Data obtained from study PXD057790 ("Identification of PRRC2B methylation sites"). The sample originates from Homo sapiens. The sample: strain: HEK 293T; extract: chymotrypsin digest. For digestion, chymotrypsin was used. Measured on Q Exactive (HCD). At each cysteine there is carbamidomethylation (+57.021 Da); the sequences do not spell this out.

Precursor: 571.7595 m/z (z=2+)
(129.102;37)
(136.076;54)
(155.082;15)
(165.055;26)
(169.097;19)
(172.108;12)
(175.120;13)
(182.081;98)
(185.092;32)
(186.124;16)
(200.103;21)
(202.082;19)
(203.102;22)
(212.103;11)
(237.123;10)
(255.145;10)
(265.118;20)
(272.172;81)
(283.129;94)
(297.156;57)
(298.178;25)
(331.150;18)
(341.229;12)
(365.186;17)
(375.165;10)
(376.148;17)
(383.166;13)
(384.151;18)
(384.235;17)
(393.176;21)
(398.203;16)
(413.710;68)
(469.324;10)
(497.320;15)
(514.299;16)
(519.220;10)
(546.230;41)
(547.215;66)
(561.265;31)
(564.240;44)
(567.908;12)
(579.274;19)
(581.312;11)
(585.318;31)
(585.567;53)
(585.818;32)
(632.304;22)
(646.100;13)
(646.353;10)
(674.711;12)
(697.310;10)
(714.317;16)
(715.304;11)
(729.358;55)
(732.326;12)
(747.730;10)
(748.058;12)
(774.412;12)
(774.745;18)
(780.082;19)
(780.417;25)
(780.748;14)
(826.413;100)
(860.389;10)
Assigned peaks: 136.076 -> imm. Y; 172.108 -> a2; 182.081 -> y1; 200.103 -> b2; 265.118 -> y2-18; 283.129 -> y2; 297.156 -> PAQ internal; 375.165 -> NYP internal; 383.166 -> b4-18; 384.151 -> b4-17; 393.176 -> y3-18; 398.203 -> PAQT internal; 546.230 -> b5-18; 547.215 -> b5-17; 561.265 -> y5-18; 564.240 -> b5; 579.274 -> y5; 714.317 -> b7-18; 715.304 -> b7-17; 732.326 -> b7; 860.389 -> b8
Candidate: QASNYPAQTY (confidence 99%)
PTMs: none
Formula: C50H71N13O18
Intensity explained: 40%
Bonds covered: 5 of 9
Measured neutral mass: 1141.504 Da